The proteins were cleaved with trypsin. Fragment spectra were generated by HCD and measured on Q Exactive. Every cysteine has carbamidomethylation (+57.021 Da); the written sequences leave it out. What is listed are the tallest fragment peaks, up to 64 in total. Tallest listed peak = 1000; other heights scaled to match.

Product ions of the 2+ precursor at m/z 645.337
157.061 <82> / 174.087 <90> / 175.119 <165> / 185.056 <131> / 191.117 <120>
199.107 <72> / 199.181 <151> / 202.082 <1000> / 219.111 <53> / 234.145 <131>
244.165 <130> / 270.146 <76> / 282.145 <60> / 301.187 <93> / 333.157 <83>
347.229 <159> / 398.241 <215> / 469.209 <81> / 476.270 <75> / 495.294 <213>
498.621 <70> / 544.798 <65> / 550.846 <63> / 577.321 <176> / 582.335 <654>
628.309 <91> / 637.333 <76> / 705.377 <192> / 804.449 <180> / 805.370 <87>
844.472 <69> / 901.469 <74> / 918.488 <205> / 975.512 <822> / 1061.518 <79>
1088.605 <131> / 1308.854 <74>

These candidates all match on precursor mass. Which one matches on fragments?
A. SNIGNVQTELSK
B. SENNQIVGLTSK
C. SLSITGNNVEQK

Answer: A
Number of matched b and y ions: 10 for A, 1 for B and 0 for C.

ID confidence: 99%
Marked peaks: 174.09 [a2]; 185.06 [b2-17]; 202.08 [b2]; 234.15 [y2]; 347.23 [y3]; 469.21 [b5-17]; 476.27 [y4]; 544.80 [y10^2]; 577.32 [y5]; 705.38 [y6]; 804.45 [y7]; 901.47 [y8-17]; 918.49 [y8]; 975.51 [y9]